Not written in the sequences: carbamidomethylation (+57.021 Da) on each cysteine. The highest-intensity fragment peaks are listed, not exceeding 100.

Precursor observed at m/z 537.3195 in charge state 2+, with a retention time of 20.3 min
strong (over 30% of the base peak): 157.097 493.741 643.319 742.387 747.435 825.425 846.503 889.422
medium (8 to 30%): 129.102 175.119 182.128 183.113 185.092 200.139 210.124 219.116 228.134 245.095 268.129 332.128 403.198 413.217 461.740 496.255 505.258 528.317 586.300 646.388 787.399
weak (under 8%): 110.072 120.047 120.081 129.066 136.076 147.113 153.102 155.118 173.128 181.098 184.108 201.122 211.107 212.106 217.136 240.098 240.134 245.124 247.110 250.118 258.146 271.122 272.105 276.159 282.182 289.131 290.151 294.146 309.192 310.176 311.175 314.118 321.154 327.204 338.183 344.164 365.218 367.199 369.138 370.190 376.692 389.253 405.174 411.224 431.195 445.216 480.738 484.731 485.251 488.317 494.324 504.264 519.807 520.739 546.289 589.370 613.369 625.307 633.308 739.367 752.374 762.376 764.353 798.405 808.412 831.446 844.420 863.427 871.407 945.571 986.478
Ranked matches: {"QVVTGTVLTR": 0.99}
Mods: none | Formula: C46H84N14O15 | Calculated monoisotopic mass: 1072.6241 Da | Explained intensity: 23% | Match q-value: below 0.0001 | From protein: Protein ELYS (AHCTF1, Q8WYP5) | Location: 1042-1051 | Order not shown by the fragments: L8-T9
Ion assignments: 846.503 y8, 747.435 y7, 528.317 p-H2O^2+, 200.139 a2, 646.388 y6, 175.119 y1, 210.124 b2-H2O, 228.134 b2, 589.370 y5, 211.107 b2-NH3, 488.317 y4, 327.204 b3, 309.192 b3-H2O, 389.253 y3, 365.218 y7-H2O^2+, 240.134 internal-VTG-H2O, 945.571 y9, 310.176 b3-NH3, 258.146 internal-VTG, 411.224 b4-NH3

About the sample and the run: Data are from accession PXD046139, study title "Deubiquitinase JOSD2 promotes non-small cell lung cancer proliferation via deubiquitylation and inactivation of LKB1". The biological material was derived from Homo sapiens. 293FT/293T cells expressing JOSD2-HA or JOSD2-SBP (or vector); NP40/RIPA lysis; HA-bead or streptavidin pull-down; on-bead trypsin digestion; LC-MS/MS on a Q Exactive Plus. The sample: material: cell lysate affinity pull-down. Proteolysis: trypsin. Instrument and fragmentation method: Q Exactive Plus, HCD.